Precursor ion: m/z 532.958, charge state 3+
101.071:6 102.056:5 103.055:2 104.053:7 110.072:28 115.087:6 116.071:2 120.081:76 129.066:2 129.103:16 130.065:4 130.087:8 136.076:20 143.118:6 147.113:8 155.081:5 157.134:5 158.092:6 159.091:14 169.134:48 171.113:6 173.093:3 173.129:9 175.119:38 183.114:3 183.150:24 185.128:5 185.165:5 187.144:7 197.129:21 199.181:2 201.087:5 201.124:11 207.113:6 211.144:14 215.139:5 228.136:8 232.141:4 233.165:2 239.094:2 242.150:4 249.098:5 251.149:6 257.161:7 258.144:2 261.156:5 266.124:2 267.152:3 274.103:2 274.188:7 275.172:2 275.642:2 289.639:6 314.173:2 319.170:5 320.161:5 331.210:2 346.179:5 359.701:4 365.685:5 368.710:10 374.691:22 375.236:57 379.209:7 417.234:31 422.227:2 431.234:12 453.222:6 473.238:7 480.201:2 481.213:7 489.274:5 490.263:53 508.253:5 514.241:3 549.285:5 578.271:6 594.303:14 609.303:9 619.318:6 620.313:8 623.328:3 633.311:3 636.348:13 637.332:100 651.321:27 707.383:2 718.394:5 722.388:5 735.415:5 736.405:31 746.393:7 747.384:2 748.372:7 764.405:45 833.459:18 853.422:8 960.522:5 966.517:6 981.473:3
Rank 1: GGTQHLGLPVFN[Deamidated]TVR
Match probability: 99%
Share of listed intensity explained: 71%
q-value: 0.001
Measured neutral mass: 1595.852 Da
Residues whose order the peaks leave open: G1-H5
Assignments: 175.12 -> y1 | 274.19 -> y2 | 375.24 -> y3 | 490.26 -> y4 | 637.33 -> y5 | 319.17 -> y5^2+ | 736.41 -> y6 | 368.71 -> y6^2+ | 833.46 -> y7 | 417.23 -> y7^2+ | 481.21 -> b5 | 594.30 -> b6 | 651.32 -> b7 | 764.41 -> b8 | 431.23 -> b9^2+ | 960.52 -> b10 | 158.09 -> y1-17 | 257.16 -> y2-17 | 473.24 -> y4-17 | 619.32 -> y5-18 | 620.31 -> y5-17 | 718.39 -> y6-18 | 359.70 -> y6-18^2+ | 633.31 -> b7-18 | 746.39 -> b8-18 | 747.38 -> b8-17 | 422.23 -> b9-18^2+ | 453.22 -> a5 | 623.33 -> a7 | 143.12 -> int LG-28 | 169.13 -> int PV-28 | 171.11 -> int LG | 173.13 -> int TV-28 | 183.11 -> int TV-18 | 183.15 -> int LP-28 | 197.13 -> int PV | 201.12 -> int TV | 211.14 -> int LP | 251.15 -> int HL | 266.12 -> int QH | 379.21 -> int QHL | 101.07 -> immonium Q | 110.07 -> immonium H | 120.08 -> immonium F

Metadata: Cleaved with trypsin. Which instrument? Q Exactive.